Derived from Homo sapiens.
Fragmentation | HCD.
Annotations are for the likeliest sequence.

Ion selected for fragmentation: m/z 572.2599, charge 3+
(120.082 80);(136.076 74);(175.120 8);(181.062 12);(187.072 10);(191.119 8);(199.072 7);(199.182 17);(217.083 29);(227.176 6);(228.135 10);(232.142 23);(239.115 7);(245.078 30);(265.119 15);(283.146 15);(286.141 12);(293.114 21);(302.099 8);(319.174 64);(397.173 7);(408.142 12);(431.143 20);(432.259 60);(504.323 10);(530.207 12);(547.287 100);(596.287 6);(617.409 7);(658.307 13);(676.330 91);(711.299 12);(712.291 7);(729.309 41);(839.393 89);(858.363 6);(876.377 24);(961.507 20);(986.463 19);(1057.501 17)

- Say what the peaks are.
  175.12 is y1 +R, 232.14 is y2 +G, 319.17 is y3 +S, 432.26 is y4 +L, 547.29 is y5 +D, 676.33 is y6 +E, 839.39 is y7 +Y, 986.46 is y8 +F, 1057.50 is y9 +A, 245.08 is b2 +DE, 302.10 is b3 +G, 431.14 is b4 +E, 530.21 is b5 +V, 729.31 is b7 +QA, 876.38 is b8 +F, 711.30 is b7-H2O, 858.36 is b8-H2O, 217.08 is a2, 187.07 is EG internal, 228.14 is VQ internal, 265.12 is YE-CO internal, 286.14 is GEV internal, 293.11 is YE internal, 408.14 is YED internal, 120.08 is imm F, 136.08 is imm Y

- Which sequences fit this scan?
  DEGEVQAFYEDLSGR
Conf.: 0.99
Alternatives: none